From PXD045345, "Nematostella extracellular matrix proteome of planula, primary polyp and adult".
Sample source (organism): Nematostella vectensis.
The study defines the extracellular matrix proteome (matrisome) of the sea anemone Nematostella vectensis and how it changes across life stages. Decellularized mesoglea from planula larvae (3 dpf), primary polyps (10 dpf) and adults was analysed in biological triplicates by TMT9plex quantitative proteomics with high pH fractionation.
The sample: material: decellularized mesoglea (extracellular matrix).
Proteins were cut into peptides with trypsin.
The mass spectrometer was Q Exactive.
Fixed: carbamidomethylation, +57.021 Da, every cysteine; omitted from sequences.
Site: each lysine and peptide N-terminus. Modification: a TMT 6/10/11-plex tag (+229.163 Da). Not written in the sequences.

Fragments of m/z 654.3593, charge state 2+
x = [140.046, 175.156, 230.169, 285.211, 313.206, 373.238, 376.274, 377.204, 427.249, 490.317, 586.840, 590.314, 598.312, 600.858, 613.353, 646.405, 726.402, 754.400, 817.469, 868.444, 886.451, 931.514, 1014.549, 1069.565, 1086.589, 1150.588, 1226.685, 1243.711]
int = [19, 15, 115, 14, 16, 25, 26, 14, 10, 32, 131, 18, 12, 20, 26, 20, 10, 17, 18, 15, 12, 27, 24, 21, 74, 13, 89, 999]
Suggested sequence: M(+15.99)NGNGVNK
P(correct): 90%
Also possible: none found
Chemical formula: C48[13C]8H96N14[15N]2O17S
Monoisotopic mass: 1306.7069 Da
Error: -2.2 ppm
Explained intensity: 17%
Protein match: Trypsin-containing gene product B (trypsinB, A0A1T4JH32)
Location: 468-475
Taxon: Nematostella vectensis
Measured neutral mass: 1306.704 Da
Cleavage: one end was not made by the enzyme
Stretches of unproven order: G3-N4, G5-V6
Interpreted peaks:
230.17  whole tag
376.27  y_1
377.20  b_1
427.25  b_2-64
490.32  y_2
598.31  b_4-64
646.41  y_4
754.40  b_6-64
817.47  y_6
868.44  b_7-64
931.51  y_7